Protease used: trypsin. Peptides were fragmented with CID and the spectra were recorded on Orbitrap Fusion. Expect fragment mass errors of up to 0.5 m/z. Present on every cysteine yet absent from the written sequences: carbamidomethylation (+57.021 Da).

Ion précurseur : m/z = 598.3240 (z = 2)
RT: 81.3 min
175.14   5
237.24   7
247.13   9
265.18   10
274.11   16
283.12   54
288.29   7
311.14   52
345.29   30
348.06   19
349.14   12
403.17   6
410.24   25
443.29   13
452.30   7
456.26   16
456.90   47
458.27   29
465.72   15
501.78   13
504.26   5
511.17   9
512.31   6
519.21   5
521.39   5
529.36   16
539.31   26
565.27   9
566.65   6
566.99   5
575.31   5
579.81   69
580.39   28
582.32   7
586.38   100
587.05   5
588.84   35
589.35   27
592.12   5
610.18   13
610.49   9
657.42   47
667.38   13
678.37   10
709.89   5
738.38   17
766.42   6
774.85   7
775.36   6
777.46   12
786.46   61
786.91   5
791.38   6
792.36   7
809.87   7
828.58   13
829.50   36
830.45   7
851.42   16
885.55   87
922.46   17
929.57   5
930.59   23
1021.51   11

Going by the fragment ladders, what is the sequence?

The precursor has m/z 598.3240 and charge 2+, which gives a neutral mass of 1194.633 Da.

Starting from water plus a proton (19.018), the y series reads from the C-terminus:
y1 175.14: +156.12 = R
y2 274.11: +98.97 = V
y3 345.29: +71.18 = A
y4 458.27: +112.98 = L/I
y5 529.36: +71.09 = A
y6 586.38: +57.02 = G
y7 657.42: +71.04 = A
y8 786.46: +129.04 = E
y9 885.55: +99.09 = V
Mass difference, last y ion to MH+: 310.09 = maybe F + Y, or M(+15.99) + Y; order not shown

b series from the N-terminal end, starting value H+ (1.007):
b2 311.14: +310.13 = maybe F + Y, or M(+15.99) + Y; order not shown
b3 410.24: +99.10 = V
b4 539.31: +129.07 = E
b5 610.18: +70.87 = A
b6 667.38: +57.20 = G
b7 738.38: +71.00 = A
b8 851.42: +113.04 = L/I
b9 922.46: +71.04 = A
b10 1021.51: +99.05 = V
The whole peptide (MH+ - H2O) lies 156.12 above the last b ion, matching R

So far the sequence reads {310.13}VEAGALAVR, with masses in place of the unread parts. Leu and Ile weigh the same, so both are written L.

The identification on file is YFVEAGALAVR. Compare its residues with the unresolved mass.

YF weighs 310.132, for the gap of 310.13.
The peptide's calculated mass is 1194.640 Da.

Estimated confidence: 0.99
Annotation: 175.14 y1; 265.18 y5 2+; 274.11 y2; 283.12 a2; 311.14 b2; 345.29 y3; 410.24 b3; 443.29 y9 2+; 458.27 y4; 511.17 a4; 521.39 b4-H2O; 529.36 y5; 539.31 b4; 582.32 a5; 586.38 y6; 588.84 precursor-H2O 2+; 610.18 b5; 657.42 y7; 667.38 b6; 738.38 b7; 786.46 y8; 851.42 b8; 885.55 y9; 922.46 b9; 1021.51 b10